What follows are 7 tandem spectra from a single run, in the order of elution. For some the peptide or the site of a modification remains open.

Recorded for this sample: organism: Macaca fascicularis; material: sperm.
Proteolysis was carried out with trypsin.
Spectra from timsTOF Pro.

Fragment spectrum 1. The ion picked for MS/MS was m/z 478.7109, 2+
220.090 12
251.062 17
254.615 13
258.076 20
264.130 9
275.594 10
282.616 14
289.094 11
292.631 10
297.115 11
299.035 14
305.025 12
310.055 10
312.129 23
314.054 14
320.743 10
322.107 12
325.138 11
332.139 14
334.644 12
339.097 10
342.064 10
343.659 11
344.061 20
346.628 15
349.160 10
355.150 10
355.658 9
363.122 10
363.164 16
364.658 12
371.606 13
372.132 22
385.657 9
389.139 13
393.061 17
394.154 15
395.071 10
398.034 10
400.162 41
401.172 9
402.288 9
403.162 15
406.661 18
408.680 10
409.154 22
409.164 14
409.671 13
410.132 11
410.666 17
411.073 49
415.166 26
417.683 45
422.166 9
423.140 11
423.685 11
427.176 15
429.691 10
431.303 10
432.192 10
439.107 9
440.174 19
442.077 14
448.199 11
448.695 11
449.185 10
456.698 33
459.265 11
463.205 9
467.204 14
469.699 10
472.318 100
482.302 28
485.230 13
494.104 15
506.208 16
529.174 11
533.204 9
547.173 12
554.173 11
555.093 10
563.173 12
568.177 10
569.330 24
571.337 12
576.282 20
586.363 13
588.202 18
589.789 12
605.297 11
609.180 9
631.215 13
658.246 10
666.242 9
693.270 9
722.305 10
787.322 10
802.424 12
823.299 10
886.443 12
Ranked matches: no reliable match

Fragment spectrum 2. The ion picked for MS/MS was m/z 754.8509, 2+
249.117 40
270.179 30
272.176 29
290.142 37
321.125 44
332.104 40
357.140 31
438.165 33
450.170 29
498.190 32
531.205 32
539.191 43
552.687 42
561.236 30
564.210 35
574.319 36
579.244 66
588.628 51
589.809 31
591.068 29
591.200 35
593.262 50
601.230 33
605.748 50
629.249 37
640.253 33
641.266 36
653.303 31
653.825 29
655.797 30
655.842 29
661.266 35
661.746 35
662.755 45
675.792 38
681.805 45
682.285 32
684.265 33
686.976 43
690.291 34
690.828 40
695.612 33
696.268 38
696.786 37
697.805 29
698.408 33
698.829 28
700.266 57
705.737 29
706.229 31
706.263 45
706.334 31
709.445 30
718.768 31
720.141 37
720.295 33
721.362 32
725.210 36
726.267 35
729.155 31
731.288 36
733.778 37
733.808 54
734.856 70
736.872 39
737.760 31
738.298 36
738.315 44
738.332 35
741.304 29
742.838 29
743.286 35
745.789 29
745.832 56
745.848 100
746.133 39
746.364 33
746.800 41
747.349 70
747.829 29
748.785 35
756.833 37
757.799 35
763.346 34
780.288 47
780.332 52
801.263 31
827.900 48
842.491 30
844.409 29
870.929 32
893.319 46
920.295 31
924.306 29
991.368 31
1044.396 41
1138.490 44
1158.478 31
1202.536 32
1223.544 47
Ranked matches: no reliable match

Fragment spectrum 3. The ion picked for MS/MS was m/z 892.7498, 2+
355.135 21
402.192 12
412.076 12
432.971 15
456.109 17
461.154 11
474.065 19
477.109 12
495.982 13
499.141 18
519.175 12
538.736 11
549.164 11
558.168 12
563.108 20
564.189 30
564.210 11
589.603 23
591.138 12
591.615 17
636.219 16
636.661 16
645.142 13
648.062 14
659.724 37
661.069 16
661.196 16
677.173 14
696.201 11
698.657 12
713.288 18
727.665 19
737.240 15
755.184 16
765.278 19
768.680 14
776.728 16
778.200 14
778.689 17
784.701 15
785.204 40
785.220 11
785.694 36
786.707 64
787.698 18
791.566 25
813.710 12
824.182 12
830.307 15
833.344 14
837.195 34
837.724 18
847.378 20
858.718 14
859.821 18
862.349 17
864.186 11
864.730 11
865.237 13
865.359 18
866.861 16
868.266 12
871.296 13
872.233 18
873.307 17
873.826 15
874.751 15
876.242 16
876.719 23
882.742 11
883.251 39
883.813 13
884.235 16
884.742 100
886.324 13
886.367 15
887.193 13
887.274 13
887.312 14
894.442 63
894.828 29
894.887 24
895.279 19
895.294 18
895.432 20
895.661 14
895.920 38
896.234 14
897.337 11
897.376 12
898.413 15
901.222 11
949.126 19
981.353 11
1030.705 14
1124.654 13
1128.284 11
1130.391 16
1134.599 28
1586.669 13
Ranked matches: no peptide assigned

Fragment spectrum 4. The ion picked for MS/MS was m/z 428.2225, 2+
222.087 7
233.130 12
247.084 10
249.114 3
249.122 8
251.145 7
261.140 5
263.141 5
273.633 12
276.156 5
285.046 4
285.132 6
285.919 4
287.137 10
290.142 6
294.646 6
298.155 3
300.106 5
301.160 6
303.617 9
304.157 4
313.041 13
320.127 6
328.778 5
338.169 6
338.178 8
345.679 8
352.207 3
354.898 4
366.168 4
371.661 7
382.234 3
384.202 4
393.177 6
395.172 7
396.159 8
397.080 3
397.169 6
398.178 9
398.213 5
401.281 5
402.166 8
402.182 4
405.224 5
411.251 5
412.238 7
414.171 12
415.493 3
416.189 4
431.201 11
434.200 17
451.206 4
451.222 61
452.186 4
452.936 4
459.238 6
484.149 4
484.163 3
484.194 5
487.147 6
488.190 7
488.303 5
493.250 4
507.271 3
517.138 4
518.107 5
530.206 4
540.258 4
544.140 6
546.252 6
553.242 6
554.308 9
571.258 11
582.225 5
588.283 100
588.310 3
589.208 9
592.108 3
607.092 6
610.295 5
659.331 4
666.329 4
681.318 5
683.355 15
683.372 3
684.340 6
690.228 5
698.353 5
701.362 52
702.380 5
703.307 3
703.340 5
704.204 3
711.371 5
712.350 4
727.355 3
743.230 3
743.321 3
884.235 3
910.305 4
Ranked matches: unknown

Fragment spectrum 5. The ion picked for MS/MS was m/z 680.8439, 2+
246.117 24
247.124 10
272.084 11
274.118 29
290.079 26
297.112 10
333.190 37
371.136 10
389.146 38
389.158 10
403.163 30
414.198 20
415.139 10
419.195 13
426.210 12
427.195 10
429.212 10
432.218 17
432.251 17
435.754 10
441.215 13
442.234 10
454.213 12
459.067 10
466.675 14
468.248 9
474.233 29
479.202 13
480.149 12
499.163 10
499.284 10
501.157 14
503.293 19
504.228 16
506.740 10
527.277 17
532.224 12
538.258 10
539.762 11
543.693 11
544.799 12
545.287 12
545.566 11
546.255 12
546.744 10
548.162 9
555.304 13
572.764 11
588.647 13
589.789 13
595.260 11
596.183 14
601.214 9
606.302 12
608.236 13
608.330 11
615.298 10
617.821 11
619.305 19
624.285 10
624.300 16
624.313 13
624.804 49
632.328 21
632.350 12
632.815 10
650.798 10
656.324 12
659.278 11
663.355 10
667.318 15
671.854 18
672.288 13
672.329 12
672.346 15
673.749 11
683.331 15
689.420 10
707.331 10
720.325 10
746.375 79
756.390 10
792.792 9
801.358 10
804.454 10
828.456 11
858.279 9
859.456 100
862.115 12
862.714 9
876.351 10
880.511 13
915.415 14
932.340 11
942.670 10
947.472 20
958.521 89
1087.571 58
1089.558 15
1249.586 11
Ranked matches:
- IC(cam)EVINEAVWK: almost certain, 99%
Labelled peaks:
274.118 b2
333.190 y2
371.136 internal-C(cam)EV-H2O
389.146 internal-C(cam)EV
403.163 b3
414.198 internal-NEAV
432.251 y3
503.293 y4
615.298 y10-H2O++
624.313 y10++
632.350 y5
671.854 precursor-H2O++
672.329 precursor-NH3++
746.375 y6
859.456 y7
958.521 y8
1087.571 y9

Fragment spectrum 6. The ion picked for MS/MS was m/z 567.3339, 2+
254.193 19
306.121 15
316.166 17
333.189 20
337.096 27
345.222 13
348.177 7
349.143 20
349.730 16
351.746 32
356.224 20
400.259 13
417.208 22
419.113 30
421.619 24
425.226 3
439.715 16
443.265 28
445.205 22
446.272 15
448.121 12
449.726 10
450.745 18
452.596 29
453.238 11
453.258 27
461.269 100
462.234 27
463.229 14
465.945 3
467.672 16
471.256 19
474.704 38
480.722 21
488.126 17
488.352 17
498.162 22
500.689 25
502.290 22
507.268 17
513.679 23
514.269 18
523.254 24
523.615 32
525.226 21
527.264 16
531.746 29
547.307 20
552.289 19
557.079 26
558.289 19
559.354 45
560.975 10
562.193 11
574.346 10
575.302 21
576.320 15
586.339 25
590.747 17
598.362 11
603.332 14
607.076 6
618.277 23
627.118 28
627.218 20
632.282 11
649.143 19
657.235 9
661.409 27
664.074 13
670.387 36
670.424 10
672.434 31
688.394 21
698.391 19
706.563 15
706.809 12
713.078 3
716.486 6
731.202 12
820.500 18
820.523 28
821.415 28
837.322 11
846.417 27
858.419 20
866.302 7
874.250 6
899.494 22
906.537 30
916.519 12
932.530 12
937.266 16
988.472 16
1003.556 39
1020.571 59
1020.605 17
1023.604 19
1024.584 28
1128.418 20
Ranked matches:
- INSFIILWK: more likely than not, 80%
Labelled peaks:
316.166 y2-NH3
333.189 y2
445.205 b4-NH3
446.272 y3
462.234 b4
558.289 b5-NH3
559.354 y4
670.387 b6-H2O
672.434 y5
688.394 b6
906.537 y7
1003.556 y8-NH3
1020.571 y8

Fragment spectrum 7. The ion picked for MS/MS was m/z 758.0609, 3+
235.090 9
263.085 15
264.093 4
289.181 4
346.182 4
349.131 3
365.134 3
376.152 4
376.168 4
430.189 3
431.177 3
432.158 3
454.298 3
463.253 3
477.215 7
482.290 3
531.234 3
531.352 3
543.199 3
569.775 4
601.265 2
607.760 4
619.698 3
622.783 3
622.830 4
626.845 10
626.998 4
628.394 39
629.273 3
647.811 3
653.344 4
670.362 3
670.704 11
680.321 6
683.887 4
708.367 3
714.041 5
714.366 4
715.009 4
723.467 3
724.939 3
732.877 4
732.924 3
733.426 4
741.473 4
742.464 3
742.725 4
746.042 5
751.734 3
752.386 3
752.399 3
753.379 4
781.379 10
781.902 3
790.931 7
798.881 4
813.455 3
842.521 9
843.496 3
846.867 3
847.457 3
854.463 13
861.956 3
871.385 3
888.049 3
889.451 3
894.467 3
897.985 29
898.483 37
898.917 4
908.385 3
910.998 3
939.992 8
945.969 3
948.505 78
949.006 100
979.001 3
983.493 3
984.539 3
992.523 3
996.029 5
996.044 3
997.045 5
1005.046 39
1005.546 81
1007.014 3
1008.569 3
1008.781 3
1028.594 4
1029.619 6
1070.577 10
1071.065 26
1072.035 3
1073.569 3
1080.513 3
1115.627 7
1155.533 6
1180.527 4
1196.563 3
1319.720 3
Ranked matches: no confident match